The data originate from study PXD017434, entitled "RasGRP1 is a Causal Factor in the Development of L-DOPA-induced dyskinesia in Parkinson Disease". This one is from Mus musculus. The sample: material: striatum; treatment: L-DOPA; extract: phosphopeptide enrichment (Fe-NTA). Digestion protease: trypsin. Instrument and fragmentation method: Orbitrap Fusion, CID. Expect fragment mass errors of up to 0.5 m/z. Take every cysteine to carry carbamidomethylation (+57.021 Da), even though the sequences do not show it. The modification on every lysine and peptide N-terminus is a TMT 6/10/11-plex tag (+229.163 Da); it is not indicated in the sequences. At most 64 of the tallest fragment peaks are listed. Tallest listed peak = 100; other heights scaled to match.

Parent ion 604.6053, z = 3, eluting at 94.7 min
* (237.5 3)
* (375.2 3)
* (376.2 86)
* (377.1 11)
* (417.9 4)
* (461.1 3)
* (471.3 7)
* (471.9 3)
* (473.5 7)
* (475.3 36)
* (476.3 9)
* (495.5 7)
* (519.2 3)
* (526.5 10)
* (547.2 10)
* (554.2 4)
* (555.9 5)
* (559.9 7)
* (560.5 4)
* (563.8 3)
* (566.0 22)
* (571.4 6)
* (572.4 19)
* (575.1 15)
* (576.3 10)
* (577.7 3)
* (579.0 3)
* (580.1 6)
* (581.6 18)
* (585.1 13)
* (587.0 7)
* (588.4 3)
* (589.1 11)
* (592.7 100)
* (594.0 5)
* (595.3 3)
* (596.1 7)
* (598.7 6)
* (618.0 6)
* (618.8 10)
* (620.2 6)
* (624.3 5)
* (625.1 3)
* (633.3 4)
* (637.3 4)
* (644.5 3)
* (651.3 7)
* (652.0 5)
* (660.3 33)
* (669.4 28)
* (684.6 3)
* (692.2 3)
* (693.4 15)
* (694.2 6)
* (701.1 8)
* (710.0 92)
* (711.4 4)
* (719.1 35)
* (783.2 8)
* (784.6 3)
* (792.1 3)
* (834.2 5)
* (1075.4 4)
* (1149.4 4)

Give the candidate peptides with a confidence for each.
1. FPEGS[Phospho]DNS[Phospho]NVK 99%

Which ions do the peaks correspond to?
- 376.2: y1 +K
- 475.3: y2 +V
- 589.1: y3 +N
- 660.3: b4
- 719.1: b10++
- 585.1: b3-H2O
- 620.2: b9-H3PO4++
- 710.0: b10-H2O++
- 575.1: a3
- 669.4: b9++ or y10-H3PO4++
- 476.3: y2 iso1

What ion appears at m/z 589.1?
Ion y3 is the peak at m/z 589.1: the last 3 residues (NVK), charge 1+.

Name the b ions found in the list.
b4 and b10.

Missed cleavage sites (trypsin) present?
No site was missed.